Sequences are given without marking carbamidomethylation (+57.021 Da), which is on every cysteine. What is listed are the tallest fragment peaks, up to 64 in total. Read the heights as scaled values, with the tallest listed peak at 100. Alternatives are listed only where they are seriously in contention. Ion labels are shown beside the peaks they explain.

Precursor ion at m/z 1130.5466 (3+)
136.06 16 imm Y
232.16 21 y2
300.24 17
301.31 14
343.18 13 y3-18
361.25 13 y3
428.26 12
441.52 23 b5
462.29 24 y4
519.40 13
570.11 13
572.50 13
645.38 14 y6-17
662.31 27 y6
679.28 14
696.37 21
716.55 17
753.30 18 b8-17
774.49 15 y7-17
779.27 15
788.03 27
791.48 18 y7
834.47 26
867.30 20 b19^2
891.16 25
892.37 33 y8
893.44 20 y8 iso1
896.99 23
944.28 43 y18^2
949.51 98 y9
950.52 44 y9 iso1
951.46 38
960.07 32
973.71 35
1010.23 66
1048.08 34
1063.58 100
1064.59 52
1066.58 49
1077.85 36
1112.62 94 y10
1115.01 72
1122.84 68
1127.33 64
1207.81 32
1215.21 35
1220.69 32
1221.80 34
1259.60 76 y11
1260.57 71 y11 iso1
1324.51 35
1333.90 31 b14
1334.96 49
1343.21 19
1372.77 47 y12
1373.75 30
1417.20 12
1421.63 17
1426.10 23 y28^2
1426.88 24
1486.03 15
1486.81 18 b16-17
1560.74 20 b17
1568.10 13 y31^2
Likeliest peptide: AALNAVDDGHAGLQGLGGDATLLFYGTEEATEGR
Confidence in the match: very high
Formula: C145H225N41O53; Matched intensity: 41%; Cleavages seen: 17 of 33; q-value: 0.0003; Precursor neutral mass: 3388.618 Da

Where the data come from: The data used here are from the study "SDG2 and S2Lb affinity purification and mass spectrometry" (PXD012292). Sample organism: Arabidopsis thaliana. Affinity purification-mass spectrometry was used to identify proteins interacting with the Arabidopsis histone H3K4 methyltransferase SDG2 and the COMPASS-like subunit S2Lb. Immunoprecipitates from myc-SDG2 and S2Lb-GFP expressing seedlings were compared with wild-type seedling controls across biological replicates. Experimental condition: material: seedlings; time: 10 days old. Proteolysis: trypsin. Instrument of acquisition: Orbitrap Fusion. MS2 resolution: low (0.5 m/z tolerance).